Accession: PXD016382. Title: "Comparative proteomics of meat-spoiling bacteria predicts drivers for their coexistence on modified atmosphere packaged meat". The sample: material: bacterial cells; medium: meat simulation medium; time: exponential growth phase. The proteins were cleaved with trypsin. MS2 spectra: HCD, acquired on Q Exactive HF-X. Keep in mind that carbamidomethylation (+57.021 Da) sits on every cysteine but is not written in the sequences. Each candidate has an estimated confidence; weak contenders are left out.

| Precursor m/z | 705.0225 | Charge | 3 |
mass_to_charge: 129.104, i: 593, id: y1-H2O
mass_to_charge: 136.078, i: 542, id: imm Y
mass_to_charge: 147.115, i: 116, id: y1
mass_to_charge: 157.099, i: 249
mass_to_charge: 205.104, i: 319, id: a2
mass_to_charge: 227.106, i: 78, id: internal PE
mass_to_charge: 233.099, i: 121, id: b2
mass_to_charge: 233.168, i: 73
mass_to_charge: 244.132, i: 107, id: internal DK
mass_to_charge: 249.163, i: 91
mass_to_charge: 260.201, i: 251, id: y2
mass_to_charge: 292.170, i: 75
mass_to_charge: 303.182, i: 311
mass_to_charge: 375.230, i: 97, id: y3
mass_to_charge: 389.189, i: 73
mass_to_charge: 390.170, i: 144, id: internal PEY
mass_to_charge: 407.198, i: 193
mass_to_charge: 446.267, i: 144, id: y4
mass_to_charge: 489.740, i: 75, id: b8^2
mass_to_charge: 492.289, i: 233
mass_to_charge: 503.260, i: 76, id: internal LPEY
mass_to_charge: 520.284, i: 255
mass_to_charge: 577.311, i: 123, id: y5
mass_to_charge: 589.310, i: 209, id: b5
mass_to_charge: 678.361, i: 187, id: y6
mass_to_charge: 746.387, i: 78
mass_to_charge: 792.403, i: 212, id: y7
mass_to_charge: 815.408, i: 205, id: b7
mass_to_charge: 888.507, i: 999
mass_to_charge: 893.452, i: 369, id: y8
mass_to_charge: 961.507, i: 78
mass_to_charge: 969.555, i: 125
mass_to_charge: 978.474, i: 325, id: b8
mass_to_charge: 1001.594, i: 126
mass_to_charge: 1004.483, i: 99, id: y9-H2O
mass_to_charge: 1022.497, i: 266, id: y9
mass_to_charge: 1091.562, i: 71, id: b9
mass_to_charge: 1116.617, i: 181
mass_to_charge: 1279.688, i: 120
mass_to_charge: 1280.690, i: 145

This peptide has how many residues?
Number of residues: 18.

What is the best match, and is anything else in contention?
TMDKLPEYLETNTMADLK, probability 99%